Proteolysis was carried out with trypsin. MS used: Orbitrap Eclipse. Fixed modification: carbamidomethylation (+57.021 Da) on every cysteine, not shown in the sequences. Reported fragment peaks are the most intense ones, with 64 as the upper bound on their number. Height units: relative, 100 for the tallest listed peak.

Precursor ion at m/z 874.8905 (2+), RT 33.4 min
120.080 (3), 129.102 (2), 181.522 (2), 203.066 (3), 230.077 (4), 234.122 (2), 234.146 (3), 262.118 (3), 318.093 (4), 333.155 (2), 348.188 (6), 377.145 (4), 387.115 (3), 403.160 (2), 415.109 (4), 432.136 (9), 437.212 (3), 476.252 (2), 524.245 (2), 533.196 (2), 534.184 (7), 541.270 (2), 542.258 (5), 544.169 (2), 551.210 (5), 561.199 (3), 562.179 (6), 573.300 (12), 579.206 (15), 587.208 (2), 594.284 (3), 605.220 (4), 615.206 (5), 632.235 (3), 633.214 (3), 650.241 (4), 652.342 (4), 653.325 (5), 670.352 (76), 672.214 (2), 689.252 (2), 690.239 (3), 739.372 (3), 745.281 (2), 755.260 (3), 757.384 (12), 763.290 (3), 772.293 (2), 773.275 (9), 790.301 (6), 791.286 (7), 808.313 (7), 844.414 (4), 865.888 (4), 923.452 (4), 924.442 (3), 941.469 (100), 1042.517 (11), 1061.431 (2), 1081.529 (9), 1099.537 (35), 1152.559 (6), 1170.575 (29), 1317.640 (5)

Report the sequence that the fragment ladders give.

Charge 2+ and m/z 874.8905 put the neutral mass of the precursor at 1747.766 Da.

Reading from the C-terminal end, the y series starts at water plus a proton (19.018):
y2 234.146: +215.128 = a gap that could be K + S
y3 348.188: +114.042 = N
y? 573.300: +225.112 = a gap that could be P + Q
y? 670.352: +97.052 = P
y? 757.384: +87.032 = S
y? 844.414: +87.030 = S
y? 941.469: +97.055 = P
y? 1042.517: +101.048 = T
y? 1099.537: +57.020 = G
y? 1170.575: +71.038 = A
y? 1317.640: +147.065 = F
Intact peptide (MH+) less the final y ion: 431.13 = residues not identified by this step

b series, read from the N-terminus, starting from a proton (1.007):
b2 203.066: +202.059 = a gap that could be A + M, or D + S
b3 318.093: +115.027 = D
b4 432.136: +114.043 = N
b5 579.206: +147.070 = F
b6 650.241: +71.035 = A
b8 808.313: +158.072 = a gap that could be A + S, or G + T

Result: [202.059]DNFAGTPSSP[225.112]N[215.128], incomplete where a mass is shown.

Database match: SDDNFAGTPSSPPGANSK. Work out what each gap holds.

The gap of 202.059 is SD, calculated 202.059.
The gap of 225.112 is PGA, calculated 225.111.
The gap of 215.128 is SK, calculated 215.127.
Total: 1747.765 Da calculated, 1747.766 Da from the precursor.

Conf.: 99%
Annotation: {"941.469": "y10", "670.352": "y7", "1099.537": "y12", "1170.575": "y13", "579.206": "b5", "757.384": "y8", "573.300": "y6", "1042.517": "y11", "432.136": "b4", "1081.529": "y12-H2O", "791.286": "b8-NH3", "808.313": "b8", "790.301": "b8-H2O", "562.179": "b5-NH3", "348.188": "y3", "1152.559": "y13-H2O", "551.210": "a5", "653.325": "y7-NH3", "1317.640": "y14", "844.414": "y9", "923.452": "y10-H2O", "650.241": "b6", "318.093": "b3", "652.342": "y7-H2O", "230.077": "int(DN)", "865.888": "precursor-H2O++", "415.109": "b4-NH3", "377.145": "int(DNF)", "924.442": "y10-NH3", "633.214": "b6-NH3", "262.118": "int(NF)", "437.212": "int(PPGAN)", "739.372": "y8-H2O", "120.080": "imm. F", "203.066": "b2", "234.146": "y2", "561.199": "b5-H2O", "690.239": "b7-NH3", "632.235": "b6-H2O", "333.155": "int(NFA)", "689.252": "b7-H2O", "524.245": "int(PPGANS)", "234.122": "int(NF-CO)", "129.102": "y1-H2O", "541.270": "y12-H2O++"}